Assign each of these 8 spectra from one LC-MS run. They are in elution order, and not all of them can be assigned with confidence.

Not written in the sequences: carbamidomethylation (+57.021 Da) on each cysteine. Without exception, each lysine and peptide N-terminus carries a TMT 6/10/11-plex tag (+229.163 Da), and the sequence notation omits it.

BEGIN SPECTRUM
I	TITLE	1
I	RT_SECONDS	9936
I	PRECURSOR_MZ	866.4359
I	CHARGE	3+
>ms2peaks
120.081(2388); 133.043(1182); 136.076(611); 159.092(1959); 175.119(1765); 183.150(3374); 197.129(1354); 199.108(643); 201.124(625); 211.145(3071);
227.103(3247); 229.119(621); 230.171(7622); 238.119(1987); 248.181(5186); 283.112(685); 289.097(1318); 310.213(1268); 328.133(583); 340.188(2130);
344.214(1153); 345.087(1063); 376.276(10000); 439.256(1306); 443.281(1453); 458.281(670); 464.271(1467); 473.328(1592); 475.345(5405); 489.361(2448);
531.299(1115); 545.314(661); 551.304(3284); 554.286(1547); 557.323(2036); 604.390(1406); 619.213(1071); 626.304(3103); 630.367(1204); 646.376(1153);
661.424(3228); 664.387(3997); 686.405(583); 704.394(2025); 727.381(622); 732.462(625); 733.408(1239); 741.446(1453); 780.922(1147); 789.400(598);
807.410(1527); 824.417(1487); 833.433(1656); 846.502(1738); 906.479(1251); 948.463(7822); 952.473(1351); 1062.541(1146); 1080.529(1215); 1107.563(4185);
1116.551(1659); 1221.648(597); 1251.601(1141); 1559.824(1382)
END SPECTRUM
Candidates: {"NVNFEDPASACDSINAWVK isolated at M+2": "firm, 99%"}
Calculated monoisotopic mass: 2594.2841 Da | Explained intensity: 42% | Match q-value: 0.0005 | Organism: Homo sapiens
Ion assignments:
376.276 y(1) +K
475.345 y(2) +V
661.424 y(3) +W
732.462 y(4) +A
846.502 y(5) +N
824.417 y(13)^2+
344.214 b(1) +N
443.281 b(2) +V
557.323 b(3) +N
704.394 b(4) +F
833.433 b(5) +E
948.463 b(6) +D
1116.551 b(8) +PA
120.081 Imm-F
133.043 Imm-C(cam)
159.092 Imm-W
230.171 tag ion

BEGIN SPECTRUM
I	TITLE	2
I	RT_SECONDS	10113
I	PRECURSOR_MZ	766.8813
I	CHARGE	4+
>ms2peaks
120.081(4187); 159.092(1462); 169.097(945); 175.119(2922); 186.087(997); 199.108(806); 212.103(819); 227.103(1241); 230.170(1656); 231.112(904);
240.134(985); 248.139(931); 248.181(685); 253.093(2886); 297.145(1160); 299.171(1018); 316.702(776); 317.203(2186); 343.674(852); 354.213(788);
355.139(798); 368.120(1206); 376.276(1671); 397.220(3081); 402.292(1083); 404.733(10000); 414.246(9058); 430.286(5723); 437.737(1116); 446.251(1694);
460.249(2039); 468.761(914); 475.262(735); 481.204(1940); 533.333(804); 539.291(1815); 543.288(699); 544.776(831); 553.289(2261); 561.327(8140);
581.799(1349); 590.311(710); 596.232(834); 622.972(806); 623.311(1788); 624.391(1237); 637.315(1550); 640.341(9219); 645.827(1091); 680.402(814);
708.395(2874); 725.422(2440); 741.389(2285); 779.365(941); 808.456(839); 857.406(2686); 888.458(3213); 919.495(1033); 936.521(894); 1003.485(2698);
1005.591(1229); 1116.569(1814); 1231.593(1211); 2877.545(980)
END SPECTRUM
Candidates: {"SLMFM[Oxidation]QWGQLLDHDLDFTPEPAAR isolated at M+1": "good, 90%", "SLMFMQW[Oxidation]GQLLDHDLDFTPEPAAR isolated at M+1": "speculative, 5%"}
The site of the modification is ambiguous.
Calculated monoisotopic mass: 3062.4833 Da | Explained intensity: 62% | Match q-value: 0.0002 | Organism: Homo sapiens
Ion assignments (best match):
175.119 y(1) +R
414.246 y(4) +PAA
543.288 y(5) +E
640.341 y(6) +P
741.389 y(7) +T
888.458 y(8) +F
1003.485 y(9) +D
1116.569 y(10) +L
1231.593 y(11) +D
317.203 b(1) +S
430.286 b(2) +L
561.327 b(3) +M
708.395 b(4) +F
397.220 y(4)-17
623.311 y(6)-17
919.495 b(6)-64
402.292 a(2)
533.333 a(3)
680.402 a(4)
169.097 int. PA
186.087 int. GQ
199.108 int. TP
227.103 int. PE
240.134 int. PAA
253.093 int. DH
299.171 int. GQL
368.120 int. DHD
481.204 int. LDHD
120.081 Imm-F
159.092 Imm-W
230.170 tag ion

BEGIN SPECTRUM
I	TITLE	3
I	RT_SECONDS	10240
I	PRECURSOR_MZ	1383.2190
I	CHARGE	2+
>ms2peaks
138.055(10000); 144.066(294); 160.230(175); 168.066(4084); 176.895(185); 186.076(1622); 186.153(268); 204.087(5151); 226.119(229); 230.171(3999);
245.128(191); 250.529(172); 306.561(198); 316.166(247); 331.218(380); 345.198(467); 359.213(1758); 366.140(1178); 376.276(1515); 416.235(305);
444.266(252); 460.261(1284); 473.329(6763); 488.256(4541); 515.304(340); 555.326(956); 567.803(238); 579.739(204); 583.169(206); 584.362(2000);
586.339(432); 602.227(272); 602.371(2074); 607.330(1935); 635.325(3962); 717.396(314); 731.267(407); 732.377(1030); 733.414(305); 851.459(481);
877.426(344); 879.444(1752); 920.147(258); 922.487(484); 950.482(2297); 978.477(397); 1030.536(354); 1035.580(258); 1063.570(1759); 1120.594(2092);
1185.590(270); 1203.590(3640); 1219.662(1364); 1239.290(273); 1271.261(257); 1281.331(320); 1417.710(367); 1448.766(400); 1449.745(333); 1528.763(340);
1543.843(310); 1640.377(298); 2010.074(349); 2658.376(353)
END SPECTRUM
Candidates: {"EEFPFALGVQTLPQTCDEPK isolated at M+1": "firm, 99%"}
Calculated monoisotopic mass: 2763.4195 Da | Explained intensity: 61% | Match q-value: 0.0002 | Organism: Homo sapiens
Ion assignments:
376.276 y(1) +K
473.329 y(2) +P
602.371 y(3) +E
717.396 y(4) +D
877.426 y(5) +C
978.477 y(6) +T
1203.590 y(8) +PQ
1417.710 y(10) +TL
359.213 b(1) +E
488.256 b(2) +E
635.325 b(3) +F
732.377 b(4) +P
879.444 b(5) +F
950.482 b(6) +A
1063.570 b(7) +L
1120.594 b(8) +G
1219.662 b(9) +V
1448.766 b(11) +QT
584.362 y(3)-18
1528.763 y(11)-17
1543.843 b(12)-18
331.218 a(1)
460.261 a(2)
607.330 a(3)
922.487 a(6)
226.119 int. PQ
245.128 int. FP
316.166 int. PFA
602.227 int. PQTCD
731.267 int. PQTCDE
230.171 tag ion

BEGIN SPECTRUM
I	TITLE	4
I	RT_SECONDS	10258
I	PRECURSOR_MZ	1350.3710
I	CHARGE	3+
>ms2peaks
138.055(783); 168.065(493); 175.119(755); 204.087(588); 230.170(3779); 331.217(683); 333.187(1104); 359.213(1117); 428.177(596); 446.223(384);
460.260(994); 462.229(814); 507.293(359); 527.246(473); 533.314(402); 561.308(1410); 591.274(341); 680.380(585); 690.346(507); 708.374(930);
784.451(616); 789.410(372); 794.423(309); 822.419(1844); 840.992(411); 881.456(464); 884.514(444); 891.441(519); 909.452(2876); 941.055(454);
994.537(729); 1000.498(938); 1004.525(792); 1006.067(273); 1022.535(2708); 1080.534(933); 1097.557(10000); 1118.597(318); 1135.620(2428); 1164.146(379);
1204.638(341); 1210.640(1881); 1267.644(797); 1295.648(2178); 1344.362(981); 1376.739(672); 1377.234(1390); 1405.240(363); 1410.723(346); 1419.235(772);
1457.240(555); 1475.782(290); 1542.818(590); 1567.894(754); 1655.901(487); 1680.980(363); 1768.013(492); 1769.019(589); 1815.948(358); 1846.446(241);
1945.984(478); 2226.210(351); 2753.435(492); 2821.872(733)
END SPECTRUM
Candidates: {"ETTFNSLLCPSGGEVSEELSLKLPPNVVEESAR isolated at M+2": "firm, 99%"}
Calculated monoisotopic mass: 4046.0924 Da | Explained intensity: 85% | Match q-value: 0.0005 | Organism: Homo sapiens
Ion assignments:
175.119 y(1) +R
333.187 y(3) +SA
462.229 y(4) +E
591.274 y(5) +E
690.346 y(6) +V
789.410 y(7) +V
1000.498 y(9) +PN
1097.557 y(10) +P
1210.640 y(11) +L
1567.894 y(12) +K
784.451 y(12)^2+
1680.980 y(13) +L
840.992 y(13)^2+
1768.013 y(14) +S
884.514 y(14)^2+
941.055 y(15)^2+ +L
2226.210 y(18) +SEE
1376.739 y(24)^2+
359.213 b(1) +E
460.260 b(2) +T
561.308 b(3) +T
708.374 b(4) +F
822.419 b(5) +N
909.452 b(6) +S
1022.535 b(7) +L
1135.620 b(8) +L
1295.648 b(9) +C
1419.235 b(22)^2+
1475.782 b(23)^2+ +L
1080.534 y(10)-17
891.441 b(6)-18
1004.525 b(7)-18
1118.597 b(8)-17
1410.723 b(22)-17^2+
331.217 a(1)
533.314 a(3)
680.380 a(4)
794.423 a(5)
881.456 a(6)
994.537 a(7)
428.177 int. PSGGE
507.293 int. PPNVV
527.246 int. PSGGEV
230.170 tag ion
1377.234 y(24)^2+ isotope
1769.019 y(14) isotope

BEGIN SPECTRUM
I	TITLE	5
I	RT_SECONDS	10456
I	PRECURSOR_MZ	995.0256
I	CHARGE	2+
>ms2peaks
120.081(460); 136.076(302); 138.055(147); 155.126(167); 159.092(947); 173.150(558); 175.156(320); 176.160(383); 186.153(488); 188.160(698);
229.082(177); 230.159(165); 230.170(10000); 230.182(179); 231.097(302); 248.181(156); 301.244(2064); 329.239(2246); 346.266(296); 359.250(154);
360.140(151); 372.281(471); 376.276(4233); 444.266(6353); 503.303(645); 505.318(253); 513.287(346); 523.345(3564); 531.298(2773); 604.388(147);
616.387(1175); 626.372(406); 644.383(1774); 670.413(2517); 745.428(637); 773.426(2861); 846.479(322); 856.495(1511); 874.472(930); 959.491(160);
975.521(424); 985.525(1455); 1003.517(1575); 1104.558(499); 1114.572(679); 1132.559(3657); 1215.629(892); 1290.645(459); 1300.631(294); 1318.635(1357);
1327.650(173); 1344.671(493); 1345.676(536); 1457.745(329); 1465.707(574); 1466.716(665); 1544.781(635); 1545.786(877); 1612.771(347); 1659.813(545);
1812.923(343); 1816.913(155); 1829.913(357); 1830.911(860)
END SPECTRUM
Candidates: {"VDSLETEEWFFK isolated at M+1": "firm, 99%"}
Calculated monoisotopic mass: 1987.0344 Da | Explained intensity: 88% | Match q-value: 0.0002 | Organism: Homo sapiens
Ion assignments:
376.276 y(1) +K
523.345 y(2) +F
670.413 y(3) +F
856.495 y(4) +W
1114.572 y(6) +EE
1215.629 y(7) +T
1344.671 y(8) +E
1457.745 y(9) +L
1544.781 y(10) +S
1659.813 y(11) +D
329.239 b(1) +V
444.266 b(2) +D
531.298 b(3) +S
644.383 b(4) +L
773.426 b(5) +E
874.472 b(6) +T
1003.517 b(7) +E
1132.559 b(8) +E
1318.635 b(9) +W
1465.707 b(10) +F
1612.771 b(11) +F
359.250 y(1)-17
1327.650 y(8)-17
513.287 b(3)-18
626.372 b(4)-18
1300.631 b(9)-18
301.244 a(1)
503.303 a(3)
616.387 a(4)
745.428 a(5)
846.479 a(6)
975.521 a(7)
1104.558 a(8)
1290.645 a(9)
231.097 int. ET
360.140 int. ETE
120.081 Imm-F
159.092 Imm-W
230.170 tag ion
1345.676 y(8) isotope
1466.716 b(10) isotope
1545.786 y(10) isotope

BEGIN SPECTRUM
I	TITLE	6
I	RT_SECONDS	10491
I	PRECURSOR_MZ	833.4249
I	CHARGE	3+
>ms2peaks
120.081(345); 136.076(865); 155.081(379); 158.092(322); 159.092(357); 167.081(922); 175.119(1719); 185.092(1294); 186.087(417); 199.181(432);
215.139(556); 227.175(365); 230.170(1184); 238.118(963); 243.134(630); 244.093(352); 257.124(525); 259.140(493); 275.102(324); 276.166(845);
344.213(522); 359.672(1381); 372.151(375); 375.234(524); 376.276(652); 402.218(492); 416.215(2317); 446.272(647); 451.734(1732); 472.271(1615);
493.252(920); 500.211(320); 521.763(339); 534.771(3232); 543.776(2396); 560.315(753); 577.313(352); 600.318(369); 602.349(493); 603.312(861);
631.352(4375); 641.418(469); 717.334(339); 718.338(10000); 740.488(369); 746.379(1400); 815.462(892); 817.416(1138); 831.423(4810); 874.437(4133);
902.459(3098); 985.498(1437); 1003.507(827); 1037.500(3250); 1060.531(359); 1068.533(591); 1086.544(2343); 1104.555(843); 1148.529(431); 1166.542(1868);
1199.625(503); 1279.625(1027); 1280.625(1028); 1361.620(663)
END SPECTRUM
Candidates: {"NQMDIATTLLEYGADANAVTR isolated at M+2": "firm, 99%"}
Calculated monoisotopic mass: 2495.2529 Da | Explained intensity: 71% | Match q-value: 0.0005 | Organism: Homo sapiens
Ion assignments:
175.119 y(1) +R
276.166 y(2) +T
375.234 y(3) +V
446.272 y(4) +A
560.315 y(5) +N
631.352 y(6) +A
746.379 y(7) +D
817.416 y(8) +A
874.437 y(9) +G
1037.500 y(10) +Y
1166.542 y(11) +E
1279.625 y(12) +L
344.213 b(1) +N
472.271 b(2) +Q
603.312 b(3) +M
718.338 b(4) +D
831.423 b(5) +I
902.459 b(6) +A
1003.507 b(7) +T
1104.555 b(8) +T
158.092 y(1)-17
259.140 y(2)-17
1148.529 y(11)-18
985.498 b(7)-18
1086.544 b(8)-18
1199.625 b(9)-18
186.087 int. AN
199.181 int. LL-28
215.139 int. TL
227.175 int. LL
243.134 int. LE
244.093 int. GAD
257.124 int. ANA
372.151 int. ADAN
136.076 Imm-Y
230.170 tag ion
1280.625 y(12) isotope

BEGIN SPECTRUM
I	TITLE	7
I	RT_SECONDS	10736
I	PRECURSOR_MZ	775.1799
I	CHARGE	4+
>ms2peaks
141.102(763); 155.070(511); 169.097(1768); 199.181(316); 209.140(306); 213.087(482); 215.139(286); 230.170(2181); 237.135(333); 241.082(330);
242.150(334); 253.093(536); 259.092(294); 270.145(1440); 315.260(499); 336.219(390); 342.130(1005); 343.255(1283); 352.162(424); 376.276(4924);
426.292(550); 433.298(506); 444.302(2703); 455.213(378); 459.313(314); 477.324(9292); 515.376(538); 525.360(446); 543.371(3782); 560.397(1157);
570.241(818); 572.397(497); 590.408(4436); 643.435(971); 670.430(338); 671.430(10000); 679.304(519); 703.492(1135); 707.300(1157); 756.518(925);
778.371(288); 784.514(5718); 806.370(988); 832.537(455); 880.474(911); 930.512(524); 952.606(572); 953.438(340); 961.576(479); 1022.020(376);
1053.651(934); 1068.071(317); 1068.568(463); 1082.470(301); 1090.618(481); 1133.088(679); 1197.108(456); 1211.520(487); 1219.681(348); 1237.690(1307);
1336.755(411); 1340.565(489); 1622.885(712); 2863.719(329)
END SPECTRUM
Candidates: {"LTVQLPATPDEIDHVFEEELLTK isolated at M+2": "firm, 99%"}
Calculated monoisotopic mass: 3094.6844 Da | Explained intensity: 89% | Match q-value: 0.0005 | Organism: Homo sapiens
Ion assignments:
376.276 y(1) +K
477.324 y(2) +T
590.408 y(3) +L
703.492 y(4) +L
832.537 y(5) +E
961.576 y(6) +E
1090.618 y(7) +E
1237.690 y(8) +F
1336.755 y(9) +V
1022.020 y(15)^2+
343.255 b(1) +L
444.302 b(2) +T
543.371 b(3) +V
671.430 b(4) +Q
784.514 b(5) +L
952.606 b(7) +PA
1053.651 b(8) +T
1622.885 b(13)
880.474 b(14)^2+ +H
1068.071 b(17)^2+ +VFE
1197.108 b(19)^2+ +EE
459.313 y(2)-18
572.397 y(3)-18
1219.681 y(8)-18
426.292 b(2)-18
525.360 b(3)-18
315.260 a(1)
515.376 a(3)
643.435 a(4)
756.518 a(5)
141.102 int. PA-28
169.097 int. PA
209.140 int. HV-28
213.087 int. PD
215.139 int. LT
237.135 int. HV
241.082 int. EE-18
242.150 int. QL
253.093 int. DH
259.092 int. EE
270.145 int. PAT
342.130 int. PDE
352.162 int. DHV
455.213 int. PDEI
570.241 int. PDEID
707.300 int. PDEIDH
230.170 tag ion
1068.568 b(17)^2+ isotope

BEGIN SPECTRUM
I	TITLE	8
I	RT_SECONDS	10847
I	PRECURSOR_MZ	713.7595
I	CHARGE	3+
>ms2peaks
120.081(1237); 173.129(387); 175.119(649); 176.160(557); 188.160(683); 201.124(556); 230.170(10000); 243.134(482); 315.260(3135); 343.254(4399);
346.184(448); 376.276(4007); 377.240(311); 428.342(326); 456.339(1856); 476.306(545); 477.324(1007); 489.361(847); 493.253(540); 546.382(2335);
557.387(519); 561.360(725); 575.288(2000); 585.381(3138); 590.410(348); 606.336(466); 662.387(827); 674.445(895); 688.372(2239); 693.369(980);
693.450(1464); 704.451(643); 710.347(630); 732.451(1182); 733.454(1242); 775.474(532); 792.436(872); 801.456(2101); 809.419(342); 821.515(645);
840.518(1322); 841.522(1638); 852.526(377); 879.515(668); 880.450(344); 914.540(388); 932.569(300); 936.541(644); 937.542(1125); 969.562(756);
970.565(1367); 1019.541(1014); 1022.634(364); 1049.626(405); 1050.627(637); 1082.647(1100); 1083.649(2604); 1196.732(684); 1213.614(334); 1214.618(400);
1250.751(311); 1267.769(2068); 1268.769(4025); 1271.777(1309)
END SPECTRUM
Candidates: {"AIFIFLSNAGGDLITK isolated at M+1": "fair, 80%"}
Ion assignments:
376.276 y(1) +K
477.324 y(2) +T
590.410 y(3) +I
932.569 y(7)
561.360 b(3) +AIF
674.445 b(4) +I
821.515 b(5) +F
120.081 Imm-F
230.170 tag ion

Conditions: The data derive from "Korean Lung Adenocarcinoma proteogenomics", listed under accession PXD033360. Origin (species): Homo sapiens. Recorded for this sample: material: lung tissue; clinical group: never-smoker lung adenocarcinoma without EGFR or ALK alteration; extract: tryptic peptides, high-pH reversed-phase fraction, global proteome; fraction: 14. The protein sample was treated with trypsin for digestion. The instrument was Q Exactive, and the fragmentation method was HCD.